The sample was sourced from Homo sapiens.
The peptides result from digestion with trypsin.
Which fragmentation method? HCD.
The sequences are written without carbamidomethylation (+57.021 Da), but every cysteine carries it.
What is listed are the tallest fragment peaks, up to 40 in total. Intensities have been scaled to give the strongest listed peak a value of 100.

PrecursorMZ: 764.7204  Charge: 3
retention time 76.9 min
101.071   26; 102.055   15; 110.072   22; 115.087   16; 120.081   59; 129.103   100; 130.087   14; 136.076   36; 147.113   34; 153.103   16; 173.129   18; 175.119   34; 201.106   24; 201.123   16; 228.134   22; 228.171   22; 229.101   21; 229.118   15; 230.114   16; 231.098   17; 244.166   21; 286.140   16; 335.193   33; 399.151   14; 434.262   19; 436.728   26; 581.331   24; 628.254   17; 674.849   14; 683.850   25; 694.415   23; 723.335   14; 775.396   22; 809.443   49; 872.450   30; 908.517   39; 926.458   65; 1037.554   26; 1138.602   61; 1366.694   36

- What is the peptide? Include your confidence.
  {"VKAPDGETQPMTEVDLFVSTK": "confident"}

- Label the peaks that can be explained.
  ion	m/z
y1-H2O+	129.103
b9+	926.458
y10+	1138.602
imm F	120.081
y7+	809.443
y8+	908.517
y12+	1366.694
y1+	147.113
y3+	335.193
y9+	1037.554
imm Q	101.071
y12++	683.850
int(PM-CO)	201.106
y5+	581.331
y6+	694.415
b2+	228.171
int(PM)	229.101
y4+	434.262
int(PDGETQ)	628.254
int(ET)	231.098
int(TQ)	230.114
int(EV-CO)	201.123
int(EV)	229.118
imm E	102.055
y1-NH3+	130.087
y12-H2O++	674.849
int(PDGE)	399.151

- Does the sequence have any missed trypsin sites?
  1 missed: after K2.

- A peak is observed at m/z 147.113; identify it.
  That peak, m/z 147.113, is y1+: the last residue (K), charge 1+.